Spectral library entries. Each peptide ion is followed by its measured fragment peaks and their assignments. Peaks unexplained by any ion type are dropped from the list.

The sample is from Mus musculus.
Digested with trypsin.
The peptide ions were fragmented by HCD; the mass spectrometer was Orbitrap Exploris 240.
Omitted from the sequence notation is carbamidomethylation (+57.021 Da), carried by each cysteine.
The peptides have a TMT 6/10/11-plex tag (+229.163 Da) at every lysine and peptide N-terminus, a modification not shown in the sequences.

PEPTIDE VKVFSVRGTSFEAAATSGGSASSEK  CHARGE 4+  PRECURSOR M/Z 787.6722
230.1670 62 cleaved tag
376.2700 62 y1
505.3105 37 y2
592.3403 62 y3
599.3438 76 b12+++
623.0245 100 b13+++
646.7018 91 b14+++
670.3798 60 b15+++
679.3691 96 y4
750.4048 32 y5
837.4338 23 y6
894.4552 21 y7
898.5128 71 b12++
925.5255 17 b13-NH3++
934.0307 63 b13++
951.4802 24 y8
969.5464 88 b14++
1005.0696 30 b15++
1038.5098 22 y9
1055.5878 27 b16++
Est. probability: 99%

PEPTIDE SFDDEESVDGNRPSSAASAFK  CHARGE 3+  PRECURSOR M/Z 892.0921
230.1668 79 cleaved tag
376.2701 33 y1
579.2885 45 b3
594.3746 20 y3
681.4040 22 y4
694.3116 66 b4
711.3741 96 y12++
711.8784 100 y12++ 13C
752.4374 22 y5
768.8883 20 y13++
910.5066 16 y7
952.3914 34 b6
1021.4117 17 b7-H2O
1039.4271 21 b7
1094.5901 36 y9
1138.4836 13 b8
1253.5170 43 b9
Est. probability: 99%

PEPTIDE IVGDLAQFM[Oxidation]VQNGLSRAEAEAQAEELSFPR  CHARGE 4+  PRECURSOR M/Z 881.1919
120.0790 62 F immonium
173.0894 5 int AE-CO
175.1163 12 y1
183.0735 6 int AE-H2O
200.0998 18 int AQ
201.0837 8 int AE
230.1665 15 cleaved tag
255.1411 21 y2-NH3
272.1675 22 y2
295.1067 13 int FM[Oxidation]
315.2546 7 a1
343.2486 15 b1
402.2068 6 y3-NH3
419.2329 11 y3
442.3152 10 b2
506.2639 19 y4
614.3612 100 b4
619.3461 27 y5
727.4424 87 b5
748.3856 25 y6
798.4783 64 b6
877.4253 26 y7
895.9243 5 y16++
898.5424 7 a7
926.5349 64 b7
948.4608 28 y8
980.9729 12 y18++
981.4738 18 y18++ 13C
1037.9901 11 y19++
1038.4956 25 y19++ 13C
1059.4984 5 y9-NH3
1073.6038 12 b8
1076.5189 12 y9
1093.5098 14 y20-NH3++
1102.0206 21 y20++
1102.5222 31 y20++ 13C
1147.5560 14 y10
1151.5535 13 y21++
1152.0568 29 y21++ 13C
1276.5946 6 y11
1347.6310 7 y12
Est. probability: 99%

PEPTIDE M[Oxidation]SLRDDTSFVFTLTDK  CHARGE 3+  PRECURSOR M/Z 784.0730
120.0790 75 F immonium
187.1412 17 int TL-CO
215.1358 10 int TL
221.1252 8 int FT-CO
230.1664 74 cleaved tag
249.1193 7 int FT
376.2697 100 y1
482.2343 10 b6++
491.2947 41 y2
592.3408 96 y3
634.8436 7 y9-H2O++
649.8052 12 b9++
705.4211 49 y4
762.7359 28 precursor-CH4SO+++
772.8722 7 b11++
806.4681 51 y5
899.4641 9 b6-CH4SO
943.9911 18 y14++
953.5330 48 y6
987.5046 11 y15++
988.0073 14 y15++ 13C
1052.6014 8 y7
1151.5421 8 b8
1234.6068 19 b9-CH4SO
1480.7419 8 b11-CH4SO
Est. probability: 99%

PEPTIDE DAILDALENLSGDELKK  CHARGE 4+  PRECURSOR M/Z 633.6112
200.1360 5 int NL-CO
226.0785 7 int EN-H2O
228.1309 3 int NL
229.1147 11 int LD
230.1662 21 cleaved tag
243.1295 6 int LE
244.0887 4 int EN
345.1920 5 b1
357.1709 3 int LEN
367.2650 4 y2++
376.2695 18 y1
416.2273 18 b2
423.8056 6 y3++
479.3209 4 y4-H2O++
488.3265 26 y4++
501.3153 8 a3
529.3096 53 b3
545.8381 7 y5++
574.3489 35 y6++
617.8644 84 y7++
642.3921 16 b4
674.4036 16 y8++
722.9127 5 y9-NH3++
731.4249 19 y9++
733.5212 3 y2
757.4158 100 b5
786.9384 5 y10-H2O++
787.4343 10 y10-NH3++
795.9463 12 y10++
800.4576 4 a6
828.4518 74 b6
913.5434 3 a7
941.5330 13 b7
1070.5747 5 b8
1147.6919 3 y6
1184.6221 3 b9
Est. probability: 99%